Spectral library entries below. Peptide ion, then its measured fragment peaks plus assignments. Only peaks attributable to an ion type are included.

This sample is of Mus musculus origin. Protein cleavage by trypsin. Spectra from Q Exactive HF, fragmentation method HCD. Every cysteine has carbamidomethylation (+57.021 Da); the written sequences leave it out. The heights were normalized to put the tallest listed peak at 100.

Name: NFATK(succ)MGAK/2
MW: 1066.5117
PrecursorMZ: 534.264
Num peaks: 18
120.081 88 F immonium
129.102 19 y1-H2O+
130.086 9 y1-NH3+
147.112 16 y1+
173.093 5 internal AT
218.151 6 y2+
234.123 100 a2+
245.092 7 b2-NH3+
262.119 24 b2+
275.171 21 y3+
316.129 5 b3-NH3+
333.155 10 b3+
383.191 6 internal ATK(succ)-H2O
401.200 6 internal ATK(succ)
406.211 31 y4+
634.326 10 y5+
735.370 26 y6+
806.406 36 y7+
Match probability: 99%

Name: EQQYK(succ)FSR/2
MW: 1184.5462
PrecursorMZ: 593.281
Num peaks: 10
101.071 35 Q immonium
102.055 24 a1+
136.076 26 Y immonium
175.119 63 y1+
262.151 55 y2+
368.156 54 b3-H2O+
409.219 100 y3+
637.329 48 y4+
800.394 52 y5+
928.447 41 y6+
Match probability: 99%

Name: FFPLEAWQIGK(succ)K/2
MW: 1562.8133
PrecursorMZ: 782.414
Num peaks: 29
101.072 4 Q immonium
120.081 100 F immonium
129.102 19 y1-H2O+
130.087 5 y1-NH3+
147.113 11 y1+
159.092 4 W immonium
183.149 63 internal PL-CO
211.144 41 internal PL
267.149 52 a2+
286.139 4 internal GK(succ)
295.144 14 b2+
315.143 3 internal WQ
340.187 25 internal PLE
375.224 8 y2+
386.182 5 internal AWQ
399.224 3 internal IGK(succ)
411.224 17 internal PLEA
432.246 25 y3+
545.331 18 y4+
597.303 4 internal PLEAW
635.346 15 y10++
656.362 7 y5-NH3+
673.386 8 y5+
725.363 7 internal PLEAWQ
859.468 15 y6+
930.506 16 y7+
1059.550 21 y8+
1172.631 7 y9+
1269.685 12 y10+
Match probability: 99%